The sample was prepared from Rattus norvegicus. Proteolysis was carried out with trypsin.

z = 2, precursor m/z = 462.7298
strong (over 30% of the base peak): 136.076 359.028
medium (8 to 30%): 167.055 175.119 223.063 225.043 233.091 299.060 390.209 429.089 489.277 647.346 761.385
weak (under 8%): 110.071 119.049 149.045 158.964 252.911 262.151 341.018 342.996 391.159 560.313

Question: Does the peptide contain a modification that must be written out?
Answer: No, none.

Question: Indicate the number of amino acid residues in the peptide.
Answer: The peptide is 8 residues long.

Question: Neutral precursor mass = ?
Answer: 923.445 Da, the result of (m/z minus 1.00728) times 2.

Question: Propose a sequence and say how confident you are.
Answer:
#1 YNSAVQSR, 0.99

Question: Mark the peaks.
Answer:
175.119	y1 +R
262.151	y2 +S
390.209	y3 +Q
489.277	y4 +V
560.313	y5 +A
647.346	y6 +S
761.385	y7 +N
136.076	imm(Y)

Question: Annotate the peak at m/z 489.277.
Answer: At m/z 489.277: y4, corresponding to the last 4 residues (VQSR), charge 1+.